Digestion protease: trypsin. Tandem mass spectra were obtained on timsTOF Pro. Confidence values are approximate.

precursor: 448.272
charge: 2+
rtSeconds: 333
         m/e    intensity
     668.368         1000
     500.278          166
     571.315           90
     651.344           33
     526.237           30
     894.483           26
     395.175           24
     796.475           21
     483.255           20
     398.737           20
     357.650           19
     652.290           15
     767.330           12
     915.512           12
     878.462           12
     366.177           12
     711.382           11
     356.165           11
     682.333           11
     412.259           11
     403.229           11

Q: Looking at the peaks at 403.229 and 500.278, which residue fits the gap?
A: The two peaks differ by 97.049; this matches proline (P), residue mass 97.053.

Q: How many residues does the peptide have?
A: The peptide has 8 residues.

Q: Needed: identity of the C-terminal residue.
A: R, that is, arginine.

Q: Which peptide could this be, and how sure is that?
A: {"VKPAPEVR": 0.99}

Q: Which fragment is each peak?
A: y6+ at 668.37, y4+ at 500.28, y5+ at 571.32, y6-NH3+ at 651.34, y7+ at 796.48, y4-NH3+ at 483.26, y7++ at 398.74, y3+ at 403.23

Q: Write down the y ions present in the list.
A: y3, y4, y5, y6 and y7.

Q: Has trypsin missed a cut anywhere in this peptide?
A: The peptide contains none.

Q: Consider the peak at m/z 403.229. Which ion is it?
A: Peak m/z 403.229 -> y3+: the last 3 residues (EVR), charge 1+.